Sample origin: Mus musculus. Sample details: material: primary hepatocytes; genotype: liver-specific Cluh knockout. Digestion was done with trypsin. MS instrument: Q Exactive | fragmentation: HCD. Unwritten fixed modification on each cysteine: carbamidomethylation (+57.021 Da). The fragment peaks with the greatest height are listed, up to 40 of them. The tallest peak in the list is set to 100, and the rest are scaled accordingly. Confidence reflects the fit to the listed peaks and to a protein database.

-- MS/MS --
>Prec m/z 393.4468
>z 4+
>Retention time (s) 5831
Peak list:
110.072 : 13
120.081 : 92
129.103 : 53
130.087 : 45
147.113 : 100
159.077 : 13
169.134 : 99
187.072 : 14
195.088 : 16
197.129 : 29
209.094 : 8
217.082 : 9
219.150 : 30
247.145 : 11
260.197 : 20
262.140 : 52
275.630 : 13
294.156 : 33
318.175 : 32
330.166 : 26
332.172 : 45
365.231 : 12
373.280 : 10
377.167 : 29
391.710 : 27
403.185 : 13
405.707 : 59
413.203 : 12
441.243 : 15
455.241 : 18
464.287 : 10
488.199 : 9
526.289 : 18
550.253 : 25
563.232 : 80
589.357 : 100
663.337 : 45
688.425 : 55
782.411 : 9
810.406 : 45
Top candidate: AHGHFLFVVGEDDK (0.99)
Calculated monoisotopic mass: 1569.7576 Da
Precursor error: +0.3 ppm
From protein: Bile acid-CoA:amino acid N-acyltransferase (Baat, Q91X34)
Observed mass: 1569.758 Da
What each peak is: 147.113 is y1+; 262.140 is y2+; 377.167 is y3+; 563.232 is y5+; 403.185 is b4+; 550.253 is b5+; 275.630 is b5++; 663.337 is b6+; 332.172 is b6++; 810.406 is b7+; 405.707 is b7++; 455.241 is b8++; 129.103 is y1-H2O+; 130.087 is y1-NH3+; 488.199 is y4-H2O+; 782.411 is a7+; 159.077 is int. GE-CO; 187.072 is int. GE; 195.088 is int. HG; 219.150 is int. FV-CO; 247.145 is int. FV; 110.072 is immonium H; 120.081 is immonium F